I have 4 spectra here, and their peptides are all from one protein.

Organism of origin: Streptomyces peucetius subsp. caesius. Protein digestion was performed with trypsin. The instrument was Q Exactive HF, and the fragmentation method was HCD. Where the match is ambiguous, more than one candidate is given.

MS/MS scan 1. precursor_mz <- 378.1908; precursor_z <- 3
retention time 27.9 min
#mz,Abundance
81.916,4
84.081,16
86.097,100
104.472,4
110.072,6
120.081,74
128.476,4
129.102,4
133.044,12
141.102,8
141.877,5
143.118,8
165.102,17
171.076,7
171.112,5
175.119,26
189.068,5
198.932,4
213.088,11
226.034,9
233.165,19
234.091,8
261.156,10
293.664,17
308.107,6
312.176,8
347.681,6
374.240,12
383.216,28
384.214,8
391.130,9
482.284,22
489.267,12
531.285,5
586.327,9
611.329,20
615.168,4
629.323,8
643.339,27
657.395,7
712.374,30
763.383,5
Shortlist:
1) LFC[Carbamidomethyl]TEVAHR: 99%
Assignments:
y1: 175.12
y2: 312.18
y3: 383.22
y4: 482.28
y5: 611.33
y6: 712.37
b2: 261.16
y6-H2O++: 347.68
a2: 233.17
internal-VA-CO: 143.12
internal-VA: 171.11
internal-FC[Carbamidomethyl]: 308.11
internal-C[Carbamidomethyl]TE: 391.13
Imm-L/I: 86.10
Imm-H: 110.07
Imm-F: 120.08
Imm-C(cam): 133.04

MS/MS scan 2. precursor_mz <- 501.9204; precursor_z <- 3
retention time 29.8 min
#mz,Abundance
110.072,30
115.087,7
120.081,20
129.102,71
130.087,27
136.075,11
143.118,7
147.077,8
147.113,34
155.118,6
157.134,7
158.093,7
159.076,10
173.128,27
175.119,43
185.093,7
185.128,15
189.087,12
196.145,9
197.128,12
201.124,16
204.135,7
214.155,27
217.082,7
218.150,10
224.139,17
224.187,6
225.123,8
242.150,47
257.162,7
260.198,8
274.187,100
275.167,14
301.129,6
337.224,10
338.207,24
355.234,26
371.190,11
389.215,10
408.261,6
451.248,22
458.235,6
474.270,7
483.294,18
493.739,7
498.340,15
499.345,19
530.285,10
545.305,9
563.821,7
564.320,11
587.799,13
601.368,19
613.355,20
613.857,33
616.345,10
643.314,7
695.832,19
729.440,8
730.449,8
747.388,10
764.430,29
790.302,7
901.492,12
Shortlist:
1) LSEDGTHYVLNGAK: 99%
Assignments:
y1: 147.11
y2: 218.15
y3: 275.17
y4: 389.22
y6: 601.37
y7: 764.43
y8: 901.49
y8++: 451.25
y10++: 530.29
y11++: 587.80
y13++: 695.83
b2: 201.12
y1-H2O: 129.10
y1-NH3: 130.09
y3-H2O: 257.16
y12-H2O++: 643.31
a2: 173.13
Imm-H: 110.07
Imm-Y: 136.08

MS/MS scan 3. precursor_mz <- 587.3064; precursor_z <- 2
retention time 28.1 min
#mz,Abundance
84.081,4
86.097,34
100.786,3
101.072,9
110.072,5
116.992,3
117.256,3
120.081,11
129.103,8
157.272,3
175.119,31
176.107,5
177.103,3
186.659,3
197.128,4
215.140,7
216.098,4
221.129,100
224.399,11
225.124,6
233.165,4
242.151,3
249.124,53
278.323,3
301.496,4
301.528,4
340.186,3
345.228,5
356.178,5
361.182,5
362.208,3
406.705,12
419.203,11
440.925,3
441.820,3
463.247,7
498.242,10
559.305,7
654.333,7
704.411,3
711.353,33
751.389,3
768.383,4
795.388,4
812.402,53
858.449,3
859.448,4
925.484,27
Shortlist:
1) TFITGGVHADR: 99%
Assignments:
y1: 175.12
y3: 361.18
y4: 498.24
y6: 654.33
y7: 711.35
y7++: 356.18
y8: 812.40
y8++: 406.71
y9: 925.48
b2: 249.12
b3: 362.21
a2: 221.13
internal-IT-H2O: 197.13
internal-IT: 215.14
internal-TGG: 216.10
Imm-L/I: 86.10
Imm-H: 110.07
Imm-F: 120.08

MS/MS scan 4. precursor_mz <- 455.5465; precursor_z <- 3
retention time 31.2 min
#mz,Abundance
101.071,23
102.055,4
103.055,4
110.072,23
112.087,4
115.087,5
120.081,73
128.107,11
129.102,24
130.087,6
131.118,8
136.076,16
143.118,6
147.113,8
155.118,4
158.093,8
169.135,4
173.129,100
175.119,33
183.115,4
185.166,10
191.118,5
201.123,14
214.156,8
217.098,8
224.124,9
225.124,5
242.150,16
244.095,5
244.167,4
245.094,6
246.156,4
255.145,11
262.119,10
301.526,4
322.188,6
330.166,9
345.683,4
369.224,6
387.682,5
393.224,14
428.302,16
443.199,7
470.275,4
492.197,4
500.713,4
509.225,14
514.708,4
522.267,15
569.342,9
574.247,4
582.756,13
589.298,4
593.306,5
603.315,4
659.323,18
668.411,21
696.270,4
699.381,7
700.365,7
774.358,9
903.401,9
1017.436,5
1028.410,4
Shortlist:
1) TVFNEDHEAFR: 99%
Assignments:
y1: 175.12
y2: 322.19
y3: 393.22
y4: 522.27
y5: 659.32
y5++: 330.17
y6: 774.36
y6++: 387.68
y7: 903.40
y8: 1017.44
y8++: 509.23
y9++: 582.76
b2: 201.12
y1-NH3: 158.09
y7-H2O++: 443.20
y8-NH3++: 500.71
b2-H2O: 183.12
b5-NH3: 574.25
a2: 173.13
internal-NE: 244.10
internal-FN: 262.12
Imm-E: 102.06
Imm-H: 110.07
Imm-R-NH3: 112.09
Imm-F: 120.08

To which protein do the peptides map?
Acyl-CoA dehydrogenase family protein (OGH68_12605, A0ABY6I8C4).

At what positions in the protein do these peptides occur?
TVFNEDHEAFR (4-14), LSEDGTHYVLNGAK (144-157), TFITGGVHADR (158-168), LFCTEVAHR (327-335).

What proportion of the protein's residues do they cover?
45 of its 385 residues (12%).